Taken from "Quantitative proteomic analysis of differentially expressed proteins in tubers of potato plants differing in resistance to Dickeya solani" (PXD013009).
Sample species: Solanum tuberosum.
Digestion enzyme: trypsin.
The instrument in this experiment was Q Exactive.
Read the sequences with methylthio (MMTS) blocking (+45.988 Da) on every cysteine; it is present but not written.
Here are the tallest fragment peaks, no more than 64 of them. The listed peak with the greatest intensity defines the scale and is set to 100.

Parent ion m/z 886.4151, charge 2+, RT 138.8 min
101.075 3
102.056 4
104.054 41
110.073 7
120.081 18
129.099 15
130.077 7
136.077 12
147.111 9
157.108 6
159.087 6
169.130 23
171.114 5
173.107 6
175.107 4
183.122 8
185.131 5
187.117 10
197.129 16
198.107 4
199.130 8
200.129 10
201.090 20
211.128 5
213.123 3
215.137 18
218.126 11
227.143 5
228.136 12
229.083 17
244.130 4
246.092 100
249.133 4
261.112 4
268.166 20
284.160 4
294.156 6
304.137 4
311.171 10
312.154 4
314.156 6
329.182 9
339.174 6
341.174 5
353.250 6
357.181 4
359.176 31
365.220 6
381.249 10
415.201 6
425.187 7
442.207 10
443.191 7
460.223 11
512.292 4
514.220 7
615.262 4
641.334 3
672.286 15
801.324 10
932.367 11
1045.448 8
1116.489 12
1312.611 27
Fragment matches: y1 147.111 | y3 365.220 | y4 514.220 | y5 615.262 | y6 672.286 | y7 801.324 | y8 932.367 | y9 1045.448 | y10 1116.489 | y12 1312.611 | b2 246.092 | b3 359.176 | b4 460.223 | b4-H2O 442.207 | b4-NH3 443.191 | int(VA) 171.114 | int(PV) 197.129 | int(LT) 215.137 | int(NL) 228.136 | int(PVA) 268.166 | int(NLT-H2O) 311.171 | int(NLT) 329.182 | int(PVAL) 381.249 | int(PVALM) 512.292 | int(PVALME) 641.334 | imm E 102.056 | imm M 104.054 | imm F 120.081
Proposed peptides:
1. MNLTPVALMEGTCFAK: 0.99
Elemental formula: C76H126N18O22S4 | Cleavages seen: 12 of 15 | Protein: Glutathione reductase (KY290_037800, A0ABQ7TX71) | Organism: Solanum tuberosum | Stretches of unproven order: M1-N2, P5-V6, F14-A15